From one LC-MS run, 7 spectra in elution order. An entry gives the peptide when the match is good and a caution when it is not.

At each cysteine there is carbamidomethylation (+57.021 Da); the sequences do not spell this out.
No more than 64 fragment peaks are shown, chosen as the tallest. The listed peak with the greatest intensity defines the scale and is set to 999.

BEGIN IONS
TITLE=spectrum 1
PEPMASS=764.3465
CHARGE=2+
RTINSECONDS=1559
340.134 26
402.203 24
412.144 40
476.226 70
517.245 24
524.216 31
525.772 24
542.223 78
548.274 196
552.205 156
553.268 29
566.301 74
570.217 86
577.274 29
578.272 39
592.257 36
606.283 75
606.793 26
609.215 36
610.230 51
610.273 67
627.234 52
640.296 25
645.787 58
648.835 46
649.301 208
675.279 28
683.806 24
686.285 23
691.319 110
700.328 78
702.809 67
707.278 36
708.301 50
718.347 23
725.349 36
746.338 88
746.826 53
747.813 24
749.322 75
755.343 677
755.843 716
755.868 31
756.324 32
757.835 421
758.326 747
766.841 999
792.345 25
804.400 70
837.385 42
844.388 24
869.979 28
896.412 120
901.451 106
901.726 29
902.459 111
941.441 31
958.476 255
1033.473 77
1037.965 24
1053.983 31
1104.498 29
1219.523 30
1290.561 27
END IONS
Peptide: ETSDHGPINTWDR
Confidence: 99%
PTMs: none | Chemical formula: C64H94N20O24 | Bonds covered: 8 of 12 | Neutral mass: 1526.678 Da
Matched peaks: y3 at 476.23, y4 at 577.27, y5 at 691.32, y6 at 804.40, y7 at 901.45, y8 at 958.48, y9^2+ at 548.27, y11^2+ at 649.30, b5 at 570.22, b6 at 627.23, b8 at 837.39, y8-NH3 at 941.44, y11-H2O^2+ at 640.30, b5-H2O at 552.21, a5 at 542.22, parent-H2O^2+ at 755.34, parent-NH3^2+ at 755.84, y7 iso1 at 902.46

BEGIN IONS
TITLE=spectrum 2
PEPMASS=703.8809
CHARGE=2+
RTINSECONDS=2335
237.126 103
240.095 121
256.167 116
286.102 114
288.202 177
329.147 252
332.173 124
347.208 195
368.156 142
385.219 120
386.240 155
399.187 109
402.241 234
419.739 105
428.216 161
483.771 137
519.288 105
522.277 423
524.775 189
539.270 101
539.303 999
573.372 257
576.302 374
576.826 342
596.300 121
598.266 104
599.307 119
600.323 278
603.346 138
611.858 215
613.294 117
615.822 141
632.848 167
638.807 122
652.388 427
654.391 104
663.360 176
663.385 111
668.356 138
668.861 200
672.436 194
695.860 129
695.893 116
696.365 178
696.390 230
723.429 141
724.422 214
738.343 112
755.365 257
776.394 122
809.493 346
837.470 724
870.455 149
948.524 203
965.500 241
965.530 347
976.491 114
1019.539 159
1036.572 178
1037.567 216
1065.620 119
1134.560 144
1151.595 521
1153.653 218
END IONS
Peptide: AALDAQNALHNLR
Confidence: 99%
PTMs: none | Chemical formula: C59H99N21O19 | Bonds covered: 11 of 12 | Neutral mass: 1405.747 Da
Matched peaks: y2 at 288.20, y3 at 402.24, y4 at 539.30, y5 at 652.39, y6 at 723.43, y7 at 837.47, y8 at 965.53, y9 at 1036.57, y10 at 1151.60, y10^2+ at 576.30, y11^2+ at 632.85, y12^2+ at 668.36, b3 at 256.17, b8 at 755.37, y3-NH3 at 385.22, y4-NH3 at 522.28, y9-NH3 at 1019.54, y10-NH3 at 1134.56, b8-NH3 at 738.34, int. LDAQ at 428.22, y12^2+ iso1 at 668.86, y9 iso1 at 1037.57

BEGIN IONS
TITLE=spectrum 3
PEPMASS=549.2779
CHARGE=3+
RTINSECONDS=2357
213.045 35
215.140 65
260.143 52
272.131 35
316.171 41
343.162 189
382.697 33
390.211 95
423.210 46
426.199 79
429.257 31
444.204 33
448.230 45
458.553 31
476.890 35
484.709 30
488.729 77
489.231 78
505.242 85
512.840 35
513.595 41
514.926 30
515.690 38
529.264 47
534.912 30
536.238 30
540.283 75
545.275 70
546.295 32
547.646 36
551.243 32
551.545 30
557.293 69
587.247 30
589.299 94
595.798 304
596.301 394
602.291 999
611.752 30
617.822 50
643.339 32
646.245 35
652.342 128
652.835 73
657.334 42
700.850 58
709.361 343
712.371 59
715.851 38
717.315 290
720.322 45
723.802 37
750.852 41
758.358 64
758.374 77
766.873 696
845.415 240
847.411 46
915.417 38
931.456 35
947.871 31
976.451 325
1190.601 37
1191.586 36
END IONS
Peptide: IDNITLMKDPDTNR
Confidence: 99%
PTMs: none | Chemical formula: C68H116N20O25S | Bonds covered: 11 of 13 | Neutral mass: 1644.812 Da
Matched peaks: y3 at 390.21, y4 at 505.24, y5 at 602.29, y6 at 717.32, y7 at 845.42, y7^2+ at 423.21, y8 at 976.45, y8^2+ at 488.73, y9^2+ at 545.28, y10 at 1190.60, y10^2+ at 595.80, y11^2+ at 652.34, y12^2+ at 709.36, y13^2+ at 766.87, b3 at 343.16, b5 at 557.29, y2-NH3 at 272.13, y11-H2O^2+ at 643.34, y12-NH3^2+ at 700.85, y13-NH3^2+ at 758.36, int. IT at 215.14, int. MK at 260.14, y8^2+ iso1 at 489.23, y10^2+ iso1 at 596.30

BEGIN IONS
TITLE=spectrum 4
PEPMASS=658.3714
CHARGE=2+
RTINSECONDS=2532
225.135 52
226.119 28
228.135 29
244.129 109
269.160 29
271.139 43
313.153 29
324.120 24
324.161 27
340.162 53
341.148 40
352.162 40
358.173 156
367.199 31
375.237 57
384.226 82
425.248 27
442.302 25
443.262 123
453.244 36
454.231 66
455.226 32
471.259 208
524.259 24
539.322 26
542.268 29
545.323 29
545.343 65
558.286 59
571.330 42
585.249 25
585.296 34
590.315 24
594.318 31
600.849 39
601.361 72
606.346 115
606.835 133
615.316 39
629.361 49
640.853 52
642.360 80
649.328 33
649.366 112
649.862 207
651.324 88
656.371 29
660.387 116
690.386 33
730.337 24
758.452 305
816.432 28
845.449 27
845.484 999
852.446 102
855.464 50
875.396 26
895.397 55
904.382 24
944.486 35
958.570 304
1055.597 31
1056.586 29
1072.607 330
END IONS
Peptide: DKNISVNGLLSR
Confidence: 99%
PTMs: none | Chemical formula: C55H98N18O19 | Bonds covered: 7 of 11 | Neutral mass: 1314.728 Da
Matched peaks: y3 at 375.24, y5 at 545.34, y7 at 758.45, y8 at 845.48, y9 at 958.57, y10 at 1072.61, y11^2+ at 600.85, b2 at 244.13, b3 at 358.17, b4 at 471.26, b5 at 558.29, y6-NH3 at 642.36, y10-NH3 at 1055.60, b2-H2O at 226.12, b3-H2O at 340.16, b3-NH3 at 341.15, b4-H2O at 453.24, b4-NH3 at 454.23, a4 at 443.26, parent-H2O^2+ at 649.37, parent-NH3^2+ at 649.86, int. NI at 228.14, int. VNG at 271.14, int. VNGL at 384.23

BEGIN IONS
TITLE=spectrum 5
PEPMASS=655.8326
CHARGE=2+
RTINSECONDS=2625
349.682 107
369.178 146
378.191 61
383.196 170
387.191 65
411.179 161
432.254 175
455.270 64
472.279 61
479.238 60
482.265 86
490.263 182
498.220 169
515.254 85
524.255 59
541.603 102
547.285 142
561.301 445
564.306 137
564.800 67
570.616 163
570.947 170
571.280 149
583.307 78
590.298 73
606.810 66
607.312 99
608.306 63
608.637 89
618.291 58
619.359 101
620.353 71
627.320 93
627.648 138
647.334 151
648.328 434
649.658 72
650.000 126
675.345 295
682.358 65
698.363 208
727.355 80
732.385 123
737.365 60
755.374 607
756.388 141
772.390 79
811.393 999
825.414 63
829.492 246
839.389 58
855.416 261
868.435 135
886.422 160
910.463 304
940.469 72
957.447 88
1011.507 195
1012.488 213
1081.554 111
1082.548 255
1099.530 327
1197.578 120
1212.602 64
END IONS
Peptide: IDATVYTDVASR
Confidence: 99%
PTMs: none | Chemical formula: C56H91N15O21 | Bonds covered: 8 of 11 | Neutral mass: 1309.651 Da
Matched peaks: y4 at 432.25, y5 at 547.29, y6 at 648.33, y7 at 811.39, y8 at 910.46, y9 at 1011.51, y10 at 1082.55, y11 at 1197.58, b4-H2O at 383.20, b5-H2O at 482.27
Probably co-isolated: SGLSCLHIAAAMGHADTVR, charge 3, m/z 656.33; its peaks: y4 at 490.26, y5 at 561.30, b6 at 618.29, y6 at 698.36, b8 at 868.44, y8 at 886.42, y11 at 1099.53

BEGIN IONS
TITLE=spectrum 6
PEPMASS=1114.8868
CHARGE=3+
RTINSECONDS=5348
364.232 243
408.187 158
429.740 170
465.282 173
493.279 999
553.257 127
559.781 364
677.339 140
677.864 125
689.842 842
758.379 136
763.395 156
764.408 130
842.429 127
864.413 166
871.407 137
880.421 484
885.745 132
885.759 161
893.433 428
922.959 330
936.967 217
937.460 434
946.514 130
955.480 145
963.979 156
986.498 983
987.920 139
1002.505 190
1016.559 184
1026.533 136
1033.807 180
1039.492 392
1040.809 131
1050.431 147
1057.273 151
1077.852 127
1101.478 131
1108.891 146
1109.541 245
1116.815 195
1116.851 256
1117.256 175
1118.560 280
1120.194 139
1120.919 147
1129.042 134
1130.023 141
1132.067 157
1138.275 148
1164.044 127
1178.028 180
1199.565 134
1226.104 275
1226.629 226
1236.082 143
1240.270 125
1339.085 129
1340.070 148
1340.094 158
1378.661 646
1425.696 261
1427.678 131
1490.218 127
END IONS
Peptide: IIHEPTSDPYAFIEFTEHQAAANALLAMNK
Confidence: 60%
Neutral mass: 3341.639 Da
Matched peaks: y10 at 1016.56, y18^2+ at 986.50, y26^2+ at 1425.70, y27^2+ at 1490.22, y28^3+ at 1039.49, b3 at 364.23, b4 at 493.28, b8 at 893.43, b20^2+ at 1164.04, b21^2+ at 1199.57, b12-H2O^2+ at 677.34, b22-H2O^2+ at 1226.10, a4 at 465.28, parent-H2O^3+ at 1108.89

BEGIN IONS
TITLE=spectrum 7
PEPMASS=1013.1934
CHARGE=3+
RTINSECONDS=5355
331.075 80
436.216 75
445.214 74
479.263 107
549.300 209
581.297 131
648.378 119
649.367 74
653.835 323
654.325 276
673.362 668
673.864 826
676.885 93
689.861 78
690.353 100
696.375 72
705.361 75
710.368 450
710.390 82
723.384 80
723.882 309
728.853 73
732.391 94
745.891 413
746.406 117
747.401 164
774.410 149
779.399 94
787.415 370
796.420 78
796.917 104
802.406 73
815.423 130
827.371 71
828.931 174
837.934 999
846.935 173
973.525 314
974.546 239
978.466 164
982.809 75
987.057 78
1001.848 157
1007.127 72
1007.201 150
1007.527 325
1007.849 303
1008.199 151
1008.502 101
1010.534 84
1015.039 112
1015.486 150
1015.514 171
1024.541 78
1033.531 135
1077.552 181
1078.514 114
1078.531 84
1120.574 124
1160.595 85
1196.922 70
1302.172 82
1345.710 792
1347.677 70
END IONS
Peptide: GVLVGHNDWVTQIATTPQFPDIVLSSSR
Confidence: 90%
PTMs: none | Chemical formula: C136H213N37O42 | Bonds covered: 11 of 27 | Neutral mass: 3036.558 Da
Matched peaks: y4 at 436.22, y5 at 549.30, y6 at 648.38, y9 at 973.53, y12 at 1345.71, y12^2+ at 673.36, y13^2+ at 723.88, y14^2+ at 774.41, b9 at 978.47, b10 at 1077.55, b12^2+ at 653.84, b13^2+ at 710.37, b14^2+ at 745.89, b15^2+ at 796.42, b16^2+ at 846.94, b11-H2O at 1160.60, b11-NH3^2+ at 581.30, b15-H2O^2+ at 787.42, b16-H2O^2+ at 837.93, parent-H2O^3+ at 1007.20, parent-NH3^3+ at 1007.53, y12^2+ iso1 at 673.86, b15^2+ iso1 at 796.92

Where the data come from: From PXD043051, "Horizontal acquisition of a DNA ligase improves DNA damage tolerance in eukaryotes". In terms of species, the sample is from Adineta vaga. Recorded for this sample: material: whole animal soluble protein extract. The protease here was trypsin. Spectra from timsTOF Pro.